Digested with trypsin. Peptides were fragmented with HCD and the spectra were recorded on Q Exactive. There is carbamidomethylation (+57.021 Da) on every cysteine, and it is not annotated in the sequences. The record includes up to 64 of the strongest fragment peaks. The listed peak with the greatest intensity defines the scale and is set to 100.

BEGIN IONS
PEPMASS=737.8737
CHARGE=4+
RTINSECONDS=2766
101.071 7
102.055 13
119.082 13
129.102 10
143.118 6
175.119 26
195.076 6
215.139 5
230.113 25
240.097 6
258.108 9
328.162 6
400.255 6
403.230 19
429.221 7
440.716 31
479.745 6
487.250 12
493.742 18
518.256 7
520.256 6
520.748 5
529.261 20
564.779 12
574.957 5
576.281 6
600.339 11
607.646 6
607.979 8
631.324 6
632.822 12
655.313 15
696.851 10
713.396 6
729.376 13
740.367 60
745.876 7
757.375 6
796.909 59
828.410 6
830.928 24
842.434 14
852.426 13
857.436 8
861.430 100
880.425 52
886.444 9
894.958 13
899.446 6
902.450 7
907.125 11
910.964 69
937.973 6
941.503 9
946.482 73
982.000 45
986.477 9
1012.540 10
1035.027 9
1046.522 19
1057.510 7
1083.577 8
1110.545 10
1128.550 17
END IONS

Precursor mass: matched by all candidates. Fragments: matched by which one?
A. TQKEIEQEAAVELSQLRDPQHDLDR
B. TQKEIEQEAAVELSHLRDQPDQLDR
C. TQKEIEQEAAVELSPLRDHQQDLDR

Option A.

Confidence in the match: near certain
Fragment assignments: 175.119 y1 +R, 403.230 y3 +LD, 518.256 y4 +D, 655.313 y5 +H, 328.162 y5++, 880.425 y7 +PQ, 440.716 y7++, 576.281 y9++ +RD, 632.822 y10++ +L, 696.851 y11++ +Q, 740.367 y12++ +S, 796.909 y13++ +L, 861.430 y14++ +E, 910.964 y15++ +V, 607.646 y15+++, 946.482 y16++ +A, 631.324 y16+++, 982.000 y17++ +A, 1046.522 y18++ +E, 1110.545 y19++ +Q, 907.125 y23+++, 230.113 b2 +TQ, 487.250 b4 +KE, 600.339 b5 +I, 729.376 b6 +E, 857.436 b7 +Q, 429.221 b7++, 986.477 b8 +E, 493.742 b8++, 1057.510 b9 +A, 529.261 b9++, 1128.550 b10 +A, 564.779 b10++, 1035.027 b18++, 852.426 y14-H2O++, 902.450 y15-NH3++, 937.973 y16-NH3++, 520.256 b9-H2O++, 520.748 b9-NH3++, 240.097 internal-EQ-H2O, 258.108 internal-EQ, 101.071 Imm-Q, 102.055 Imm-E, 607.979 y15+++ iso1